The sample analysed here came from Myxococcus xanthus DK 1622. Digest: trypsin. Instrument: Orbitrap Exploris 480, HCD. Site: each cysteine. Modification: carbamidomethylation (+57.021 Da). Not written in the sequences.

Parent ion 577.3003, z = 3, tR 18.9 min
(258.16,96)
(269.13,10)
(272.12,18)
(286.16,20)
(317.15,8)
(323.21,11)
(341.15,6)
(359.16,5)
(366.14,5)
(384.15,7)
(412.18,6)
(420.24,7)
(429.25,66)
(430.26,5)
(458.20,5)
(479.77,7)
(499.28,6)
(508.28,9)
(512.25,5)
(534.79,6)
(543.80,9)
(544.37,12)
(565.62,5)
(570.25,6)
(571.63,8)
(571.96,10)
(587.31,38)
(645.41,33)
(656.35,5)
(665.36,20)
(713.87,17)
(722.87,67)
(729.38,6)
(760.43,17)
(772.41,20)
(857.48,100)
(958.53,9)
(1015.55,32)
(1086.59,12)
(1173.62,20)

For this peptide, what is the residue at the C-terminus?
It is lysine (K).

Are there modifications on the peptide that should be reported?
Negative.

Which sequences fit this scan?
WVDGVSAGTPDTGALRK
Probability correct: 0.99
Runners-up: none

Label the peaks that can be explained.
y8	857.48
a2	258.16
y15++	722.87
y8++	429.25
y12++	587.31
y6	645.41
y10	1015.55
y12	1173.62
b2	286.16
y14++	665.36
y16++	772.41
int VDG	272.12
y15-H2O++	713.87
y7	760.43
y11	1086.59
y6++	323.21
precursor-NH3+++ M+1	571.96
y11++	543.80
y10++	508.28
y9	958.53
int SAGT	317.15
precursor-NH3+++	571.63
y9++	479.77
y8-H2O++	420.24
y11-H2O++	534.79
y10-H2O++	499.28
int DGVS	359.16
y14-H2O++	656.35
b4	458.20